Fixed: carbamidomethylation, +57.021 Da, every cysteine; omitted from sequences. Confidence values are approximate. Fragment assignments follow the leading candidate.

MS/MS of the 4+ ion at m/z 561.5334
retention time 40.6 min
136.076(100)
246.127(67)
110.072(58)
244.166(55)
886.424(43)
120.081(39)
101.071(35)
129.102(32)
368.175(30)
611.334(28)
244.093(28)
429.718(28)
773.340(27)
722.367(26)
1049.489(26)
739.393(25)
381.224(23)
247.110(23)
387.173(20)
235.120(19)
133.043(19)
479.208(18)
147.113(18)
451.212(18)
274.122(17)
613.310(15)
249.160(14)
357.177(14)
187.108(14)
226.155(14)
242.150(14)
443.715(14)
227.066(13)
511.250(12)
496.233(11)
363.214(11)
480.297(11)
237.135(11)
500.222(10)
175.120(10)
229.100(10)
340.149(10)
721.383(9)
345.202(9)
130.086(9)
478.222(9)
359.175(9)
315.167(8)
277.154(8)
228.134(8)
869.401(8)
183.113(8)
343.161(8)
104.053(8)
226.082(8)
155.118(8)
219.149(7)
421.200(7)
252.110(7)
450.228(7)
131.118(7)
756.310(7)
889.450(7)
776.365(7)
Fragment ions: 147.113 [y1], 244.166 [y2], 381.224 [y3], 480.297 [y4], 611.334 [y5], 739.393 [y6], 274.122 [b2], 773.340 [b6], 387.173 [b6++], 886.424 [b7], 443.715 [b7++], 1049.489 [b8], 129.102 [y1-H2O], 130.086 [y1-NH3], 226.155 [y2-H2O], 363.214 [y3-H2O], 722.367 [y6-NH3], 756.310 [b6-NH3], 869.401 [b7-NH3], 133.043 [a1], 246.127 [a2], 228.134 [internal-NI], 235.120 [internal-HP], 237.135 [internal-VH], 242.150 [internal-LQ], 244.093 [internal-QD], 249.160 [internal-IY-CO], 252.110 [internal-HN], 277.154 [internal-IY], 343.161 [internal-QDV], 357.177 [internal-LQD], 359.175 [internal-VQM], 368.175 [internal-MVH], 496.233 [internal-QMVH], 500.222 [internal-FTHN], 101.071 [imm. Q], 104.053 [imm. M], 110.072 [imm. H], 120.081 [imm. F], 136.076 [imm. Y]
Sequences that fit:
* CLFTHNIYLQDVQMVHPK (prob. 99%)
Error: +0.8 ppm; Matched intensity: 77%; Bond coverage: 10 of 17; From protein: GLIPR1-like protein 2 (GLIPR1L2, Q4G1C9); Location: 95-112; Species: Homo sapiens

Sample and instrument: Sample species: Homo sapiens. The sample: material: ejaculated spermatozoa. Digestion enzyme: trypsin. MS2 fragmentation method: HCD.